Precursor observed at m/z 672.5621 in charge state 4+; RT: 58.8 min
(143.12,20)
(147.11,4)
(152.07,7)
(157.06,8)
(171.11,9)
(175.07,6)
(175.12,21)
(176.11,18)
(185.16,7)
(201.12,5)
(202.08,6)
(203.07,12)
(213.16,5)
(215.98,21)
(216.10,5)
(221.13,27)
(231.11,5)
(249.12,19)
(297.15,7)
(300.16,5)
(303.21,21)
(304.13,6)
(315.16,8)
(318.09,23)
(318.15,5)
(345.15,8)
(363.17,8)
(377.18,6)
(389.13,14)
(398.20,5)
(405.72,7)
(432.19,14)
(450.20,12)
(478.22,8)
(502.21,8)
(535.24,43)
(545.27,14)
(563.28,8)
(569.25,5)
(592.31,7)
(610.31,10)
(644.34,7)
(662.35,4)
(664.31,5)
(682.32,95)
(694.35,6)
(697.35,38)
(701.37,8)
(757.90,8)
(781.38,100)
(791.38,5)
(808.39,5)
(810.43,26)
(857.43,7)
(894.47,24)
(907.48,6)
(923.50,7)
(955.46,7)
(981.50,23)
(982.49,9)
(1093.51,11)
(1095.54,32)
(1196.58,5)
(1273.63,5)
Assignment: AVM(ox)VSHYIHDLSSEM(ox)FNEFDKR
Estimated probability: 90%
Next best: none in contention
Formula: C117H175N31O38S2; Theoretical neutral mass: 2686.2156 Da; Error: +1.4 ppm; Bond coverage: 7 of 21
Peak labels:
y1: 175.12
y2: 303.21
y5: 694.35
y6: 808.39
y7: 955.46
b2: 171.11
b3: 318.15
a2: 143.12

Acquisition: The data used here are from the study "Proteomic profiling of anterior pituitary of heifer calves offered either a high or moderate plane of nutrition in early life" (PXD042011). The sample was taken from Bos taurus. For digestion, trypsin was used. Run on Q Exactive HF, fragmented with HCD.